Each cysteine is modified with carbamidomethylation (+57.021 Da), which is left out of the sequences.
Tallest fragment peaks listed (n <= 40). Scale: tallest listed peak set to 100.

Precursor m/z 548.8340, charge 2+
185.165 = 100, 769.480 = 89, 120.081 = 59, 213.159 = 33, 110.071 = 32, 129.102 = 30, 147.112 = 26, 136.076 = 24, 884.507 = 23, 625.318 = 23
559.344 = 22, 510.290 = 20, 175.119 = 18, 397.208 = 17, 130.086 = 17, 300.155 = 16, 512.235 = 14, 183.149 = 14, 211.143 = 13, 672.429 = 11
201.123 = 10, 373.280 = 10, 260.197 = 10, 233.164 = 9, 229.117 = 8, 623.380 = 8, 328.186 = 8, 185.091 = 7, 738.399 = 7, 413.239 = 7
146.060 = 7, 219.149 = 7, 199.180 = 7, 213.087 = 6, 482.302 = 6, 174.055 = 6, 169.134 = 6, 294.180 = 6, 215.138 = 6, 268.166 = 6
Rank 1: VLDPLGELIK
Confidence in the match: 0.99
Matched intensity: 67% | Neutral mass: 1095.653 Da | Order not fixed by the main ion series: V1-L2, G6-E7
Peak labels: a(2) = 185.165; y(7) = 769.480; b(2) = 213.159; y(1)-H2O = 129.102; y(1) = 147.112; y(8) = 884.507; y(5) = 559.344; int PLGEL = 510.290; int PLGE = 397.208; y(1)-NH3 = 130.086; int LGE = 300.155; int PL-CO = 183.149; int PL = 211.143; y(6) = 672.429; int LD-CO = 201.123; y(3) = 373.280; y(2) = 260.197; int LD = 229.117; b(3) = 328.186; int DP-CO = 185.091; int LGEL = 413.239; int DP = 213.087; int PLG = 268.166

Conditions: The study covers Spodoptera frugiperda and Trichoplusia ni. The sample: strain: Sf21; material: cells; extract: tryptic peptides, high pH reversed-phase prefractionated; method: MaxQuant Andromeda peak list, HCD FTMS. The peptides result from digestion with trypsin. The software merged each recognised isotope cluster into one peak at charge 1.